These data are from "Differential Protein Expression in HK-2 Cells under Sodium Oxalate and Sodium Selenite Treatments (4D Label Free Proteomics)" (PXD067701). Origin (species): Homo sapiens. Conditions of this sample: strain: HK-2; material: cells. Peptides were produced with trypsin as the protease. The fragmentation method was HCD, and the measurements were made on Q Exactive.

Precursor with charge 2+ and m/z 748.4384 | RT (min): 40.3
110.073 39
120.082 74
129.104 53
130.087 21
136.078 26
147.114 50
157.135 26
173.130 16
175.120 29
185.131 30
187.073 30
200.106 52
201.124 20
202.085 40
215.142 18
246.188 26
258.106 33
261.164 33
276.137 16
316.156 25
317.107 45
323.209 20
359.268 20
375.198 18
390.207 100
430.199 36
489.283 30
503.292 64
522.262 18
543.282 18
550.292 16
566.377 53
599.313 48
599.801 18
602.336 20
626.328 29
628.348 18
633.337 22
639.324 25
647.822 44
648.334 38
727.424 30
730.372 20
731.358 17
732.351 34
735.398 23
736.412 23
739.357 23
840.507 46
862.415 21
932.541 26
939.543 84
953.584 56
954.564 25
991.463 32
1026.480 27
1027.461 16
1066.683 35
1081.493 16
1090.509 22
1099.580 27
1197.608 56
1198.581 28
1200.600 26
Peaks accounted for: y1 +K = 147.114; y5 = 628.348; y6 +V = 727.424; y7 +L = 840.507; y8 +L = 953.584; y9 +L = 1066.683; b2 +NS = 202.085; b3 +D = 317.107; b4 +L = 430.199; b5 +L = 543.282; y1-H2O = 129.104; y1-NH3 = 130.087; b11-H2O^2 = 602.336; internal-SDL = 316.156; H immonium = 110.073
Putative IDs:
* NSDLLLLVDTHKK | firm, 99%
Mods: none
Chemical formula: C66H114N18O21
Share of listed intensity explained: 26%
Backbone bonds with an ion: 8 of 12
Protein's organism: Homo sapiens
Observed mass: 1494.862 Da
Stretches of unproven order: N1-S2, D9-K12